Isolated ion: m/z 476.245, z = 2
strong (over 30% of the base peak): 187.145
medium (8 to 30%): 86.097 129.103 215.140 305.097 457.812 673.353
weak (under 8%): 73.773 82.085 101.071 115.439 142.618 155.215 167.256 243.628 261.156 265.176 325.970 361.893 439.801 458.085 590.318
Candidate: TLM[+15.9949]TDLNK
Posterior probability: 0.90
PTMs: oxidation on M3
Elemental formula: C39H70N10O15S
Theoretical neutral mass: 950.4743 Da
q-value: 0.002
From protein: Rieske domain-containing protein (SMACR_09295, A0A8S9A1D5)
Position in protein: 232-239
Protein's organism: Sordaria macrospora
Annotated peaks: 86.097 (immonium L/I), 129.103 (y_1-H2O), 187.145 (a_2), 215.140 (b_2), 261.156 (y_2), 590.318 (y_5), 673.353 (y_6-CH4SO)

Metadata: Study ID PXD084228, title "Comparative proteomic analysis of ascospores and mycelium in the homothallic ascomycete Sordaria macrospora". The sample material stems from Sordaria macrospora. Experimental condition: genotype: wild type; medium: SWG medium. Peptides were produced with trypsin as the protease. Which instrument and fragmentation? Q Exactive HF and HCD.